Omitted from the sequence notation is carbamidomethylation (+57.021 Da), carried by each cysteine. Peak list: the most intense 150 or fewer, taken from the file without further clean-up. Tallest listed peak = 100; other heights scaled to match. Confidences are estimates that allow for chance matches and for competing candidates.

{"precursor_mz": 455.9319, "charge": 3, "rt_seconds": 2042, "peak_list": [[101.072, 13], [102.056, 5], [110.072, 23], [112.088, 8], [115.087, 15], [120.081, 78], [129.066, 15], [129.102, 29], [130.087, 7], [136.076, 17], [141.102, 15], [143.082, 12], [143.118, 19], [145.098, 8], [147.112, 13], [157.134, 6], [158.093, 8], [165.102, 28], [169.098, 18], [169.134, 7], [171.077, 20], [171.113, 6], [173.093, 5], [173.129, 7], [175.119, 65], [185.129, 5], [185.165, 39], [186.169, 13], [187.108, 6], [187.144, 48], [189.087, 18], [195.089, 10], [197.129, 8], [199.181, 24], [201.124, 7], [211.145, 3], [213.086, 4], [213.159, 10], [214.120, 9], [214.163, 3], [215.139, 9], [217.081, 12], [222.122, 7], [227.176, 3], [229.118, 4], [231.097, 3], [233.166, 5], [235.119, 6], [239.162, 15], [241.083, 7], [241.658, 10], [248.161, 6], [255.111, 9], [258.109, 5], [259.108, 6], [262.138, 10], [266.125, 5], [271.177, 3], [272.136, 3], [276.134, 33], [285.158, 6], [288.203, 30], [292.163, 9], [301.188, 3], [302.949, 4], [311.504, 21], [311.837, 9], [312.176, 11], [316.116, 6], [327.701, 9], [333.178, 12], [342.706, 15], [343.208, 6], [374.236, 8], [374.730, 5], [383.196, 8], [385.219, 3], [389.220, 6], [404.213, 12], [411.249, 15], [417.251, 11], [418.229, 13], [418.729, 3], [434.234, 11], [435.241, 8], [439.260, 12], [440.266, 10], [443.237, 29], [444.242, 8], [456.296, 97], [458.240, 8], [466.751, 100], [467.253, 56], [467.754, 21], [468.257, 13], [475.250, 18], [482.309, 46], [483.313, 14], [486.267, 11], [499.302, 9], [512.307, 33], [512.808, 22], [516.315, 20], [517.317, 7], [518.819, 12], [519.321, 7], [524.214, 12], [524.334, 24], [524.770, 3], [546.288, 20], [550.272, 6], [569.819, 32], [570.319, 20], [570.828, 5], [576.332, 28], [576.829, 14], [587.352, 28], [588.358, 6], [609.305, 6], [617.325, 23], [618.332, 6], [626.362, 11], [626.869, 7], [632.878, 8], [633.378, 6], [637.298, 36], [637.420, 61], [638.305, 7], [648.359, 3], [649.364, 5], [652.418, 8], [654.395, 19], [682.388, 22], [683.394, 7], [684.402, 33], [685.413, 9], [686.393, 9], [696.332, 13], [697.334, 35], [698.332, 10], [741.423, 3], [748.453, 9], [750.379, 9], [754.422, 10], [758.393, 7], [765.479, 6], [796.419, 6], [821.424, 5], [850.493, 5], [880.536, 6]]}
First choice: TLDRPVPAVEIR [99%]
Modified residues: none
Formula: C60H104N18O18
Theoretical neutral mass: 1364.7776 Da
Precursor error: -2.7 ppm
Explained intensity: 21%
Observed mass: 1364.774 Da
Residues the ladder does not order: none
Fragment assignments: 102.06 (E immonium); 112.09 (R-NH3 immonium); 158.09 (y(1)-NH3); 175.12 (y(1)); 187.14 (a(2)); 197.13 (b(2)-H2O); 215.14 (b(2)); 271.18 (y(2)-NH3); 288.20 (y(2)); 292.16 (b(5)^2); 342.71 (y(6)^2); 343.21 (y(6)^2 iso1); 385.22 (int. LDR); 417.25 (y(3)); 468.26 (int. DRPV); 486.27 (b(4)); 516.32 (y(4)); 517.32 (y(4) iso1); 518.82 (y(9)^2); 519.32 (y(9)^2 iso1); 576.33 (y(10)^2); 576.83 (y(10)^2 iso1); 587.35 (y(5)); 588.36 (y(5) iso1); 632.88 (y(11)^2); 633.38 (y(11)^2 iso1); 654.40 (a(6)); 682.39 (b(6)); 683.39 (prec^2); 684.40 (y(6))

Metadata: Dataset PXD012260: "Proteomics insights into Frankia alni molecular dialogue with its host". organism=Frankia alni ACN14a. The sample: strain: ACN14a. Enzymatic digestion was performed using trypsin. Run on Q Exactive.